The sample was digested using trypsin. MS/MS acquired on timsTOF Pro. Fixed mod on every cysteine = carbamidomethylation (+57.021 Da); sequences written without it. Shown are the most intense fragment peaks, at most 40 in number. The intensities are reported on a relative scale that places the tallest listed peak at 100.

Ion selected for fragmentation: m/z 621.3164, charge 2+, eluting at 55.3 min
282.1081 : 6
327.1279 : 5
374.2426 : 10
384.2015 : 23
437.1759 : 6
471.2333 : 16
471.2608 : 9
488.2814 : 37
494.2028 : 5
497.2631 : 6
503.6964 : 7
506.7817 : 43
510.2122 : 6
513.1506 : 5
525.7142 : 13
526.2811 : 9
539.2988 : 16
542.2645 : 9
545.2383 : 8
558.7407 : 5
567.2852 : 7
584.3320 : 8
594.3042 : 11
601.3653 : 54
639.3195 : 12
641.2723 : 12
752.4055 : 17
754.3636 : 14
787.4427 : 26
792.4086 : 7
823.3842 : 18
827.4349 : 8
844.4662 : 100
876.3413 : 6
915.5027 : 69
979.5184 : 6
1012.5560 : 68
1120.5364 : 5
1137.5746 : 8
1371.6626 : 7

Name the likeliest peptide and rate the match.
NDPAGWLNINK - confident, 99%

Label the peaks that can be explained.
374.2426 is y3; 488.2814 is y4; 601.3653 is y5; 787.4427 is y6; 844.4662 is y7; 915.5027 is y8; 1012.5560 is y9; 506.7817 is y9^2; 327.1279 is b3; 641.2723 is b6; 827.4349 is y7-NH3; 437.1759 is b5-H2O; 471.2333 is int(GWLN); 639.3195 is int(PAGWLN)

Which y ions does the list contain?
y3, y4, y5, y6, y7, y8 and y9.

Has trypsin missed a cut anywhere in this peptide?
None present.